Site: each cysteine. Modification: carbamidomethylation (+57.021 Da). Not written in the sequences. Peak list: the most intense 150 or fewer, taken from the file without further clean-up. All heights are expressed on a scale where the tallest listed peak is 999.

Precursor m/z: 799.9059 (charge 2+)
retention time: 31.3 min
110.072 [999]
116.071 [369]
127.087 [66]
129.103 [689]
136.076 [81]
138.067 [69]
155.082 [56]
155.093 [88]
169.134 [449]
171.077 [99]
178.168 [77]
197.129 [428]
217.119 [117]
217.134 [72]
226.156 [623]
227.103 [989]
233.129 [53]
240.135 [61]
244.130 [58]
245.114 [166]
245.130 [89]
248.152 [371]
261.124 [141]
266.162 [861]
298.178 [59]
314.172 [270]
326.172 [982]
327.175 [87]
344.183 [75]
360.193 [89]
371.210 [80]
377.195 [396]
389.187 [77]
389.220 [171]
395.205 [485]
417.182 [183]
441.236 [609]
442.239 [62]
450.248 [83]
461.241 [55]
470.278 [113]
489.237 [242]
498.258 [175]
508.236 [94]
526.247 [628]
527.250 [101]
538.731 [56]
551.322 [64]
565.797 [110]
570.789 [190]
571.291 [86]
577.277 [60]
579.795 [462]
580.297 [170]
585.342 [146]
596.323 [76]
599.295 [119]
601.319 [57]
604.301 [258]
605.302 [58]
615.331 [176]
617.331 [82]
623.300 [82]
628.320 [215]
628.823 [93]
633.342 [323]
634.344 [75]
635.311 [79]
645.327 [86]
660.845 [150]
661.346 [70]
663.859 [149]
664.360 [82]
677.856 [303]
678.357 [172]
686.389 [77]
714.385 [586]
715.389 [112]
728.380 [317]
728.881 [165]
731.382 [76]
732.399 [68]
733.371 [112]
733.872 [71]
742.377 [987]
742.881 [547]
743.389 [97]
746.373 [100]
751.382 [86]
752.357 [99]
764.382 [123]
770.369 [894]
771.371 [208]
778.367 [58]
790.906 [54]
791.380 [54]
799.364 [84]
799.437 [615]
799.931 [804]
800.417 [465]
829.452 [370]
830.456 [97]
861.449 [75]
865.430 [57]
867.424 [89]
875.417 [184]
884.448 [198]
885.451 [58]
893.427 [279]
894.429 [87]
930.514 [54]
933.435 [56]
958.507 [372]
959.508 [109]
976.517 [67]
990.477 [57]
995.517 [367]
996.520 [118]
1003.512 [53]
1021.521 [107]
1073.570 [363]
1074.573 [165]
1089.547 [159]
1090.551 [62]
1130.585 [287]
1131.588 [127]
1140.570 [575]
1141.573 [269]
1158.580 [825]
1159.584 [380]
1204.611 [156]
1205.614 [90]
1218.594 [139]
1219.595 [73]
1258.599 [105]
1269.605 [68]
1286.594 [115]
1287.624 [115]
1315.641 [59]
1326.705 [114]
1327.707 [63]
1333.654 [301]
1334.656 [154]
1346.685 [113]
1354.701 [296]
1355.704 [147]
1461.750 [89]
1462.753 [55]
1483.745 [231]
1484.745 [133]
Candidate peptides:
- HKEMPFPKYPVEP (prob. 99%)
Calculated mass: 1597.7963 Da
Cleavages seen: 12 of 12
Protein match: Beta-casein (CSN2, P02666)
Residues: 121-133
Neutral mass: 1597.797 Da
Order taken from the database: none
Annotated peaks: 110.072: Imm-H | 116.071: y1 | 136.076: Imm-Y | 169.134: internal PV-CO | 197.129: internal PV | 217.134: internal PF-CO | 226.156: internal PK | 227.103: y2-H2O | 233.129: internal YP-CO | 245.114: y2 | 245.130: internal PF | 248.152: b2-H2O | 261.124: internal YP | 266.162: b2 | 326.172: y3-H2O | 327.175: y3-H2O M+1 | 344.183: y3 | 360.193: internal YPV | 377.195: b3-H2O | 389.187: internal KEM | 389.220: internal PKY | 395.205: b3 | 441.236: y4 | 442.239: y4 M+1 | 470.278: internal PFPK | 489.237: internal YPVE | 498.258: b8++ | 508.236: b4-H2O | 526.247: b4 | 527.250: b4 M+1 | 570.789: b9-H2O++ | 571.291: b9-H2O++ M+1 | 579.795: b9++ | 580.297: b9++ M+1 | 585.342: internal PKYPV | 604.301: y5 | 605.302: y5 M+1 | 623.300: b5 | 628.320: b10++ | 628.823: b10++ M+1 | 633.342: internal PFPKY | 634.344: internal PFPKY M+1 | 677.856: b11++ | 678.357: b11++ M+1 | 714.385: y6-H2O | 715.389: y6-H2O M+1 | 731.382: y12++ | 732.399: y6 | 733.371: b12-H2O++ | 733.872: b12-H2O++ M+1 | 742.377: b12++ | 742.881: b12++ M+1 | 752.357: b6-H2O | 770.369: b6 | 771.371: b6 M+1 | 790.906: parent-H2O++ | 829.452: y7 | 830.456: y7 M+1 | 867.424: b7 | 958.507: y8-H2O | 959.508: y8-H2O M+1 | 976.517: y8 | 995.517: b8 | 996.520: b8 M+1 | 1073.570: y9 | 1074.573: y9 M+1 | 1130.585: a9 | 1131.588: a9 M+1 | 1140.570: b9-H2O | 1141.573: b9-H2O M+1 | 1158.580: b9 | 1159.584: b9 M+1 | 1204.611: y10 | 1205.614: y10 M+1 | 1315.641: y11-H2O | 1326.705: a11 | 1327.707: a11 M+1 | 1333.654: y11 | 1334.656: y11 M+1 | 1354.701: b11 | 1355.704: b11 M+1 | 1461.750: y12 | 1462.753: y12 M+1 | 1483.745: b12 | 1484.745: b12 M+1

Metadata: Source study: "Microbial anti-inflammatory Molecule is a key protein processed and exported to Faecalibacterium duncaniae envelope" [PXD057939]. Source organism: Faecalibacterium duncaniae. The study characterises the localisation and processing of the anti-inflammatory protein MAM in Faecalibacterium duncaniae A2-165. Culture supernatant peptides were sampled across growth (6, 9, 18, 25 h; four replicate cultures), and envelope and cytoplasmic fractions and a LiCl surface extract were profiled by proteomics. The sample: strain: A2-165; medium: BHIS-GAC (brain heart infusion, yeast extract, glucose, acetate, cysteine); material: culture supernatant; extract: Oasis HLB solid-phase extraction, 10 kDa filtrate (peptides); time: 25 h (late stationary phase). Prep note: protease digestion skipped. Fragmentation: HCD; instrument: Orbitrap Fusion Lumos.